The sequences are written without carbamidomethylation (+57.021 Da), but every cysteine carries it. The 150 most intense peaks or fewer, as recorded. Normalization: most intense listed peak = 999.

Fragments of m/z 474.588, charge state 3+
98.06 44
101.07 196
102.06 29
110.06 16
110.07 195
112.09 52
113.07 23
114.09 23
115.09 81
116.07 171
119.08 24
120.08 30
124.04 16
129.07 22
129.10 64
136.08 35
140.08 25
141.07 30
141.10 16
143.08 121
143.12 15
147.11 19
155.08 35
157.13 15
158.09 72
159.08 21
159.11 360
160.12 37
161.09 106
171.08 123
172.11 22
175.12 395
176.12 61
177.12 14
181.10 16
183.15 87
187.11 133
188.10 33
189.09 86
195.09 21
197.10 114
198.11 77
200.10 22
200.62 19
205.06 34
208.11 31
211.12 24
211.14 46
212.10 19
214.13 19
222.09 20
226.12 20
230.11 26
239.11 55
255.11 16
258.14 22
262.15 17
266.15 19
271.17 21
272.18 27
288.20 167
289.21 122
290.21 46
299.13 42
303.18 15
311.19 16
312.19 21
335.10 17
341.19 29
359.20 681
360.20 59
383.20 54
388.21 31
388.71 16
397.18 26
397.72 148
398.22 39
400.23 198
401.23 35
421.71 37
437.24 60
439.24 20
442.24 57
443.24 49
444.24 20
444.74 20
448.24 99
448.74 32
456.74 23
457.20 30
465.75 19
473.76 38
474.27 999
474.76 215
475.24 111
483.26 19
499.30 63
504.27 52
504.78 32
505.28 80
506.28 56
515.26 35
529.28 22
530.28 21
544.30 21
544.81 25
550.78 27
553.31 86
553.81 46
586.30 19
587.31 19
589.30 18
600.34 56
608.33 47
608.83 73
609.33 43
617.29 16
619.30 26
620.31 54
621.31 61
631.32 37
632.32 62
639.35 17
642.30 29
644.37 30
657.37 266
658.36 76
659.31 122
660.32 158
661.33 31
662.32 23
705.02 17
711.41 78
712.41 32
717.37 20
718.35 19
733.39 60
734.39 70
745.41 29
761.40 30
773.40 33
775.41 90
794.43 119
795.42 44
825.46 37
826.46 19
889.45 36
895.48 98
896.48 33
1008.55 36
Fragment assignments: 175.12 y1+; 657.37 y6+; 400.23 y3+; 101.07 Q immonium; 110.07 H immonium; 397.72 y7++; 171.08 b2-H2O+; 794.43 y7+; 161.09 a2+; 448.24 y8++; 895.48 y8+; 189.09 b2+; 553.31 y10++; 658.36 y6+ iso1; 608.83 y11-NH3++; 158.09 y1-NH3+; 499.30 y4+; 176.12 y1+ iso1; 600.34 y5+; 383.20 b7++; 112.09 R-NH3 immonium; 608.33 y11-H2O++; 553.81 y10++ iso1; 299.13 b3-H2O+; 398.22 y7++ iso1; 1008.55 y9+; 896.48 y8+ iso1; 448.74 y8++ iso1; 397.18 int(THGT); 258.14 int(GTV); 312.19 int(PLT); 544.30 y10-H2O++; 439.24 y8-H2O++; 200.62 y3++; 639.35 y6-H2O+; 388.71 y7-H2O++; 303.18 y2+; 177.12 y1+ iso2
Rank 1: STQPLTHGTVPQR
Estimated confidence: 99%
Other candidates: n/a
Monoisotopic mass: 1420.7423 Da
Matched intensity: 31%
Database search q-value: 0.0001
Order not shown by the fragments: S1-T2

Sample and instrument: The protease used was trypsin. Acquired on Q Exactive with HCD.